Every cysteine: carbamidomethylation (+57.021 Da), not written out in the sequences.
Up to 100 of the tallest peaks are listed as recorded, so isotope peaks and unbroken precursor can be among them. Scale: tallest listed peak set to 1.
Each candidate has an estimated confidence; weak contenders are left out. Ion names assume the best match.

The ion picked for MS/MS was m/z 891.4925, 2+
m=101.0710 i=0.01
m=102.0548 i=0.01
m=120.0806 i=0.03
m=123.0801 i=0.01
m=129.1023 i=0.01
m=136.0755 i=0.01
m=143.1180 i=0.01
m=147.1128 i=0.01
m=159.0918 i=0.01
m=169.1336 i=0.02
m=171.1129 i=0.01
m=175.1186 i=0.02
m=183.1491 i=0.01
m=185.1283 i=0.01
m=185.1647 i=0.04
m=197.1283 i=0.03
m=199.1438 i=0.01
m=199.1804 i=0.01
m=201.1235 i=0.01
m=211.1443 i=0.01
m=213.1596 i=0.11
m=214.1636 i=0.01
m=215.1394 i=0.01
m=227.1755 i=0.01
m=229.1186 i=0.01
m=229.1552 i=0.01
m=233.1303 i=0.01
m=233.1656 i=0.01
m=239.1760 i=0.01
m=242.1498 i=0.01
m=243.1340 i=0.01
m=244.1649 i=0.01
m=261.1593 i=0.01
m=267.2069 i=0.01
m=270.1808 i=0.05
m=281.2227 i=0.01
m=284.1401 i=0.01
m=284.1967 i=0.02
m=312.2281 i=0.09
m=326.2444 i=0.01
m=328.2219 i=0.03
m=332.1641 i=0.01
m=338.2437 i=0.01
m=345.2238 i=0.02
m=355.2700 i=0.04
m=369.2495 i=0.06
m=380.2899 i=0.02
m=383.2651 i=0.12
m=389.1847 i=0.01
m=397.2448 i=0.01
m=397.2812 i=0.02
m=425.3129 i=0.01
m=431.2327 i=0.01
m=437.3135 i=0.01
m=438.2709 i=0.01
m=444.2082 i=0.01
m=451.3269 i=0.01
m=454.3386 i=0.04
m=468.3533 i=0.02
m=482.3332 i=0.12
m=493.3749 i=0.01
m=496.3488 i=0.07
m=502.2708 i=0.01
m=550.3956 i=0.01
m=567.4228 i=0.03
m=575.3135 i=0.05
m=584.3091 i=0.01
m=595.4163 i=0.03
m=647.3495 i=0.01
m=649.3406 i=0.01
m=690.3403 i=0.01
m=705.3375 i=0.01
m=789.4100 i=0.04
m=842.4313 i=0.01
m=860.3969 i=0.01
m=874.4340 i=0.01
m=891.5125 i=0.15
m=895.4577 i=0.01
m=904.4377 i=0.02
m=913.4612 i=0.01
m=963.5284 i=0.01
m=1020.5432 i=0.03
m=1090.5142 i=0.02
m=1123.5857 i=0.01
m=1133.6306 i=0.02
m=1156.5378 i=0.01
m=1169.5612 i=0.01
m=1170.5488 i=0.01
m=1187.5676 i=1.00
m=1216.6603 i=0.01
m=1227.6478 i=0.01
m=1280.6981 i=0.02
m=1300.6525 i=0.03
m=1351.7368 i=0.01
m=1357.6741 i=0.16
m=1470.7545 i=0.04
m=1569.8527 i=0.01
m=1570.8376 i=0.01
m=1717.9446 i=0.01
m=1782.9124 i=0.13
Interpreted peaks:
| m/z | ion |
|---|---|
| 102.0548 | imm(E) |
| 143.1180 | internal LG-28 |
| 159.0918 | imm(W) |
| 171.1129 | internal LG |
| 175.1186 | y1 |
| 183.1491 | internal IP-28 |
| 185.1647 | a2 |
| 199.1438 | internal VV |
| 211.1443 | internal IP |
| 213.1596 | b2 |
| 214.1636 | b2 M+1 |
| 270.1808 | internal VLG |
| 284.1401 | internal PW |
| 284.1967 | internal LGI |
| 312.2281 | b3 |
| 345.2238 | y3 |
| 369.2495 | internal VVLG |
| 383.2651 | internal VLGI |
| 425.3129 | b4 |
| 444.2082 | y8-17^2 |
| 454.3386 | a5 |
| 482.3332 | b5 |
| 567.4228 | a6 |
| 575.3135 | y5 |
| 595.4163 | b6 |
| 690.3403 | y6 |
| 789.4100 | y7 |
| 904.4377 | y8 |
| 1090.5142 | y9 |
| 1169.5612 | y10-18 |
| 1170.5488 | y10-17 |
| 1187.5676 | y10 |
| 1300.6525 | y11 |
| 1357.6741 | y12 |
| 1470.7545 | y13 |
Proposed sequence: LVVLGIPWDVDTEGLR
Posterior probability: 99%
Not ruled out: -
Elemental formula: C82H132N20O24
Precursor error: -1.1 ppm
Intensity explained: 69%
Bond coverage: 12 of 15
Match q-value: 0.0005
Observed mass: 1780.970 Da
Order not shown by the fragments: L1-V2, T12-E13, G14-L15

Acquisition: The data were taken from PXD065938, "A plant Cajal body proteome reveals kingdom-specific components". Derived from Nicotiana benthamiana. The sample: material: leaf nuclear fractions and isolated Cajal bodies; extract: fluorescence-activated sorted nuclei and particles, crosslink reversed; method: label-free, Orbitrap Exploris 480, top20 HCD; pooled peak list. Digest: trypsin. The software merged each recognised isotope cluster into one peak at charge 1.